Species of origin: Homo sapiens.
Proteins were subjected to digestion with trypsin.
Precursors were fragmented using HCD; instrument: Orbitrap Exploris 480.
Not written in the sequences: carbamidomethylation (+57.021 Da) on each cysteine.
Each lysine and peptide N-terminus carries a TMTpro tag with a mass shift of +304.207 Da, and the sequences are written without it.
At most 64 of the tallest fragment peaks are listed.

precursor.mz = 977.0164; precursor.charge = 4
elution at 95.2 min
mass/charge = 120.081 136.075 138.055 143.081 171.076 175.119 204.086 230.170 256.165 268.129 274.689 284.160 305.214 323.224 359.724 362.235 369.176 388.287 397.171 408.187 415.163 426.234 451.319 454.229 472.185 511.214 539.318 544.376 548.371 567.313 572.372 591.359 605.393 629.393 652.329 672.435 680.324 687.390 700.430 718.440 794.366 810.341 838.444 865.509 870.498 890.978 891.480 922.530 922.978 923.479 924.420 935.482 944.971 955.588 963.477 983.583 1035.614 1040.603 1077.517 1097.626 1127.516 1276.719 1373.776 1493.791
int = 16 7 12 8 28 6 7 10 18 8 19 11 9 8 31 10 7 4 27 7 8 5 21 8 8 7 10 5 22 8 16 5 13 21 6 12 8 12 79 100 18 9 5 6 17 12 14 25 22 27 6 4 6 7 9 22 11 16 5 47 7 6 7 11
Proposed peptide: GNM(ox)GEPGEPGQKGRQGDPGIEGPIGFP(ox)GPK (0.10); alternatively GNMGEP(ox)GEPGQKGRQGDPGIEGPIGFP(ox)GPK (0.10); alternatively GNMGEPGEP(ox)GQKGRQGDPGIEGPIGFP(ox)GPK (0.10); alternatively GNMGEPGEPGQKGRQGDP(ox)GIEGPIGFP(ox)GPK (0.10)
Precursor neutral mass: 3904.036 Da
Labelled peaks, taking the likeliest candidate: 120.081 -> imm(F) | 268.129 -> int. P(ox)GP | 274.689 -> y_2++ | 305.214 -> tag ion | 359.724 -> y_4++ | 362.235 -> b_1+ | 451.319 -> y_1+ | 454.229 -> int. PGIEG | 548.371 -> y_2+ | 605.393 -> y_3+ | 700.430 -> y_4-H2O+ | 718.440 -> y_4+ | 865.509 -> y_5+ | 922.530 -> y_6+ | 923.479 -> b_13-H2O++ | 1035.614 -> y_7+